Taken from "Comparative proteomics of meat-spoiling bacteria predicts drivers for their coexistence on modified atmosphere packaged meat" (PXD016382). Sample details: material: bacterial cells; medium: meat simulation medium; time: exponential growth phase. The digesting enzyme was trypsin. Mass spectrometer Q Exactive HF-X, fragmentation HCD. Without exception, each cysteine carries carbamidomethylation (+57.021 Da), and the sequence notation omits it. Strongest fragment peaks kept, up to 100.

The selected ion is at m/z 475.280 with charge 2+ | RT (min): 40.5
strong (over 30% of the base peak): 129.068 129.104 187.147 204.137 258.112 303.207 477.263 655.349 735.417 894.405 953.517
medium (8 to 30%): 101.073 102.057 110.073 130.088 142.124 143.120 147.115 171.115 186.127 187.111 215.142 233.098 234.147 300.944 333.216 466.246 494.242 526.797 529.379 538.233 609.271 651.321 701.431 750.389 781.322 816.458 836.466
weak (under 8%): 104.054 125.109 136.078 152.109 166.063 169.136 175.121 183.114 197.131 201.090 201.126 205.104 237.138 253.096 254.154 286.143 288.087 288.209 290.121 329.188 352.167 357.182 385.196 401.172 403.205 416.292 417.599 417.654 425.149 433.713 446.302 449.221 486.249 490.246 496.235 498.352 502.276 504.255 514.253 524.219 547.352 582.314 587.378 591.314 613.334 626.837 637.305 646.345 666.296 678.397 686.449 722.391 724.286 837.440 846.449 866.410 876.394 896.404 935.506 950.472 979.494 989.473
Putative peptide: LTGMTLVSK 99%
Molecular formula: C41H76N10O13S
Theoretical neutral mass: 948.5314 Da
Intensity explained: 23%
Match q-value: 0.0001
Neutral mass: 948.545 Da
Stretches of unproven order: none
Peak labels:
129.104 → y1-H2O
735.417 → y7
187.147 → a2
147.115 → y1
836.466 → y8
130.088 → y1-NH3
215.142 → b2
234.147 → y2
333.216 → y3
403.205 → b4
547.352 → y5
385.196 → b4-H2O
446.302 → y4
678.397 → y6
486.249 → b5-H2O
197.131 → b2-H2O
254.154 → b3-H2O
504.255 → b5
104.054 → M immonium
Probably co-isolated: IGAEVHDGDLLVGK, 3+, precursor 474.93. Ions: b2 171.115, y2 204.137, y3 303.207, y4 416.292, y5 529.379, y7 701.431, y8 816.458, b9 894.405, y9 953.517